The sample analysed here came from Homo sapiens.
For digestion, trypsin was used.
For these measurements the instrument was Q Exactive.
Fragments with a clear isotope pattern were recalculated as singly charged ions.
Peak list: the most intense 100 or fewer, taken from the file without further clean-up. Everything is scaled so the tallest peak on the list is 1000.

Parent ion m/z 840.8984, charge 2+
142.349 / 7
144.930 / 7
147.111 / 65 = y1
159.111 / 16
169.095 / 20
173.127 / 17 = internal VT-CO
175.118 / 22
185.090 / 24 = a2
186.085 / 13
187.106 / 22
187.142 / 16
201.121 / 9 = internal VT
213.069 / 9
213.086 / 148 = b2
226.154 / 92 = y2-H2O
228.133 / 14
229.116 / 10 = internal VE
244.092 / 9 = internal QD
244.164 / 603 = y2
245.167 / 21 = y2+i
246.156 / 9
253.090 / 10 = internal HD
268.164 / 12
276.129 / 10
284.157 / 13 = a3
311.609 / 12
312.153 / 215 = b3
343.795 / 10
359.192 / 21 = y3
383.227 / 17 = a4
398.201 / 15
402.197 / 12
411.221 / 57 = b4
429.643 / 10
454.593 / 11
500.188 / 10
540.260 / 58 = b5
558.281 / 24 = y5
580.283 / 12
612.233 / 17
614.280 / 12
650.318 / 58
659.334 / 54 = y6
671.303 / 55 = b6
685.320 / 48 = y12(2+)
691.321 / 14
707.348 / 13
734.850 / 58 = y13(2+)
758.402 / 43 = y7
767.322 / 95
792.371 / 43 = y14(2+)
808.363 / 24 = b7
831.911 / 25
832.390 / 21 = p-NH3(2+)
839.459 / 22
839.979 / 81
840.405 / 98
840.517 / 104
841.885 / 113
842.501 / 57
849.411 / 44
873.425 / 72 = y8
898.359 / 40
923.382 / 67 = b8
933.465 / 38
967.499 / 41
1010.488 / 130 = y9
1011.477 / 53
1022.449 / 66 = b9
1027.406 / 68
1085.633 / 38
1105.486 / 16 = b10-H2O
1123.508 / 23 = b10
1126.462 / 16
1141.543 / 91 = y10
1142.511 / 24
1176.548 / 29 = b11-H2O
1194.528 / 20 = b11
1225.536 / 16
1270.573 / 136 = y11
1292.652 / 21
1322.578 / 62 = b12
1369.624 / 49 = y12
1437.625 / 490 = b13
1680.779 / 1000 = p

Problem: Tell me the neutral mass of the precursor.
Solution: The expression (m/z − 1.00728) × 2 evaluates to 1679.782 Da.

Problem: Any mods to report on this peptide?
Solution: None to report.

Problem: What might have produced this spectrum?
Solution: {"PDVVEMHDVTAQDPK": "99%"}

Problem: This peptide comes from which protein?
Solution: Splicing factor 3B subunit 2 (SF3B2, Q13435), residues 472 to 486.